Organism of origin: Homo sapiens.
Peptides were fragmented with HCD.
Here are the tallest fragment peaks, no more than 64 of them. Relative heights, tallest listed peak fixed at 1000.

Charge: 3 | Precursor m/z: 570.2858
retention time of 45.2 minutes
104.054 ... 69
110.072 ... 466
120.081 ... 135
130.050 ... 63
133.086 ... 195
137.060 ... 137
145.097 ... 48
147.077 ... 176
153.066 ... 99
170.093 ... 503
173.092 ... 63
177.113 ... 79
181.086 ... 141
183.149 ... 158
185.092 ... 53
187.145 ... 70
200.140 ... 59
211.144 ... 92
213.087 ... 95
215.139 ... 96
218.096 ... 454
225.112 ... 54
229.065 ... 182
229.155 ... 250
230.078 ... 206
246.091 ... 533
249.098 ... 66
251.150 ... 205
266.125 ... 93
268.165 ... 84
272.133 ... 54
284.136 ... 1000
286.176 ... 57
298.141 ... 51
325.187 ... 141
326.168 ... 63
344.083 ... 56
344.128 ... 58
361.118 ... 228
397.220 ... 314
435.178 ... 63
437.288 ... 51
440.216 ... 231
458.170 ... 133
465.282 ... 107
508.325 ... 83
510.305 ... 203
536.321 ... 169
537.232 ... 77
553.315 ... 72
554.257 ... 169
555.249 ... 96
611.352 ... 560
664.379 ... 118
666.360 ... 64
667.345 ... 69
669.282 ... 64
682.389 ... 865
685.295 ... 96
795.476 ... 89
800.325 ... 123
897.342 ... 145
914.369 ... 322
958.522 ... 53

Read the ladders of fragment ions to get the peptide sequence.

Given a precursor m/z of 570.2858 and a charge of 3+, the neutral mass equals 1707.836 Da.

y ions: C-terminus first, starting mass water plus a proton (19.018):
y1 147.077: +128.059 = Q
y2 284.136: +137.059 = H
y3 397.220: +113.084 = L/I
y4 510.305: +113.085 = L/I
y5 611.352: +101.047 = T
y6 682.389: +71.037 = A
y7 795.476: +113.087 = L/I
From the last y ion up to MH+: 913.37 = unidentified residues

b ladder from the N-terminus, baseline proton = 1.007:
b2 246.091: +245.084 = possibly M + N (order not shown)
b3 361.118: +115.027 = D
b4 458.170: +97.052 = P
b6 685.295: +227.125 = possibly A + R, or L/I + N, or Q + V (order not shown)
b7 800.325: +115.030 = D
b8 914.369: +114.044 = N

Result: {245.084}DP{227.125}DNLATLLHQ, incomplete where a mass is shown. Any L could be I.

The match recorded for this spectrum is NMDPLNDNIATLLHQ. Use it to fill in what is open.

245.084: NM, 245.083 by calculation
227.125: LN, 227.127 by calculation
Peptide mass: 1707.825 Da (calculated).

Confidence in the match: 0.99
Assigned peaks:
| m/z | ion |
|---|---|
| 147.077 | y1 |
| 284.136 | y2 |
| 397.220 | y3 |
| 510.305 | y4 |
| 611.352 | y5 |
| 682.389 | y6 |
| 795.476 | y7 |
| 246.091 | b2 |
| 361.118 | b3 |
| 458.170 | b4 |
| 685.295 | b6 |
| 800.325 | b7 |
| 914.369 | b8 |
| 130.050 | y1-NH3 |
| 266.125 | y2-H2O |
| 664.379 | y6-H2O |
| 229.065 | b2-NH3 |
| 897.342 | b8-NH3 |
| 218.096 | a2 |
| 145.097 | AT-CO internal |
| 173.092 | AT internal |
| 183.149 | PL-CO internal |
| 185.092 | DP-CO internal |
| 187.145 | TL-CO internal |
| 211.144 | PL internal |
| 213.087 | DP internal |
| 215.139 | TL internal |
| 230.078 | ND internal |
| 251.150 | LH internal |
| 268.165 | IAT-H2O internal |
| 286.176 | IAT internal |
| 325.187 | PLN internal |
| 344.128 | MDP internal |
| 440.216 | DPLN internal |
| 465.282 | TLLH internal |
| 554.257 | PLNDN internal |
| 667.345 | PLNDNI internal |
| 104.054 | imm M |
| 110.072 | imm H |